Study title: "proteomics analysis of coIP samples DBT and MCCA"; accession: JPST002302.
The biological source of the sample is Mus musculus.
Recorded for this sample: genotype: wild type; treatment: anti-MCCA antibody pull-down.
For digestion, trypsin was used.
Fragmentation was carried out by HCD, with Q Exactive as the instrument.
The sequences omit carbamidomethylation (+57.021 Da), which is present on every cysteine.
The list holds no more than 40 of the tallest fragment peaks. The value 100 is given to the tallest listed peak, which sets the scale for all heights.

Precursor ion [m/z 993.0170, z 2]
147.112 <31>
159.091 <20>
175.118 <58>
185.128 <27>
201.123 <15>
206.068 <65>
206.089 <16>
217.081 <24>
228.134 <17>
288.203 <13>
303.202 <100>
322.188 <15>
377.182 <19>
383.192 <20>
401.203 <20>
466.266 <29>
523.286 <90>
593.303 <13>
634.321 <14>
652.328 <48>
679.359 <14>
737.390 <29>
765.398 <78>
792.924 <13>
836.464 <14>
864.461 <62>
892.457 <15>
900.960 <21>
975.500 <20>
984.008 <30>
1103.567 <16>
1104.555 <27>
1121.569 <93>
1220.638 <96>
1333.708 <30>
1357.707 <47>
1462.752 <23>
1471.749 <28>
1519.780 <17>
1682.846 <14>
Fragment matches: y1 147.112, b2 185.128, internal SE 217.081, internal LN 228.134, y2 303.202, internal GYK(+27.99) 377.182, b4-18 383.192, b4 401.203, y3 466.266, y4 523.286, y5-18 634.321, y5 652.328, y11^2 679.359, a7 737.390, b7 765.398, y13^2 792.924, a8 836.464, b8 864.461, y15-17^2 892.457, y15^2 900.960, b9-17 975.500, precursor-18^2 984.008, b10-18 1103.567, y9-17 1104.555, b10 1121.569, b11 1220.638, b12 1333.708, y11 1357.707, b13 1462.752, y12 1471.749, b14 1519.780, b15 1682.846
Sequence: LASELNHVQEVLEGYK(+27.99)K (90%)
Modified residues: formylation on K16 | Molecular formula: C88H141N23O29 | Precursor mass error: -3.6 ppm | Matched intensity: 84% | Bonds covered: 13 of 16 | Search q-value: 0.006 | Neutral mass: 1984.019 Da | Residues the ladder does not order: L1-A2, S3-E4, Q9-E10